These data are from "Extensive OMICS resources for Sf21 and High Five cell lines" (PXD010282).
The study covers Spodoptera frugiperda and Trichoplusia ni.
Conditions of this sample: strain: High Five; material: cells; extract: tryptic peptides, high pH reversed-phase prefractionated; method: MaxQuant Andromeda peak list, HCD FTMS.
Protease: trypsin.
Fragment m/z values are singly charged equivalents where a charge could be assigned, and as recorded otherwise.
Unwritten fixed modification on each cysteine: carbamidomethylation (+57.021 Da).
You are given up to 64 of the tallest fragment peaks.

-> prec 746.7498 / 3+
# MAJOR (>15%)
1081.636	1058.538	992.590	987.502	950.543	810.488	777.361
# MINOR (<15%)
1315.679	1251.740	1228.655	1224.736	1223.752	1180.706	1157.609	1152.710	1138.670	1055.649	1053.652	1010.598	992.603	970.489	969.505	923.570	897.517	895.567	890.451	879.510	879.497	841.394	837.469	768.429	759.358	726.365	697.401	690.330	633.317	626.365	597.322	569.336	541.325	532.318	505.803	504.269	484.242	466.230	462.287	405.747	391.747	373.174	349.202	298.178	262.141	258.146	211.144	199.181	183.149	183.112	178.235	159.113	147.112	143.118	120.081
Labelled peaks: [(147.11, "y1"), (262.14, "y2"), (504.27, "y4"), (633.32, "y5"), (690.33, "y6"), (777.36, "y7"), (890.45, "y8"), (987.50, "y9"), (1058.54, "y10"), (1157.61, "y11"), (1228.66, "y12"), (1315.68, "y13"), (626.37, "b5"), (697.40, "b6"), (349.20, "b6++"), (810.49, "b7"), (405.75, "b7++"), (923.57, "b8"), (462.29, "b8++"), (1010.60, "b9"), (505.80, "b9++"), (1081.64, "b10"), (541.33, "b10++"), (1180.71, "b11"), (1251.74, "b12"), (373.17, "y3-H2O"), (759.36, "y7-H2O"), (969.51, "y9-H2O"), (970.49, "y9-NH3"), (992.59, "b9-H2O"), (532.32, "b10-H2O++"), (1152.71, "a11"), (1223.75, "a12"), (183.15, "internal-PL-CO"), (211.14, "internal-PL"), (258.15, "internal-SAV"), (298.18, "internal-PLS"), (484.24, "internal-PLSGE"), (597.32, "internal-PLSGEL")]
Call: INRLEAILSAVAPLSGELEDK
Confidence: very strong
Modifications: none
Formula: C98H168N26O33
Measured neutral mass: 2237.228 Da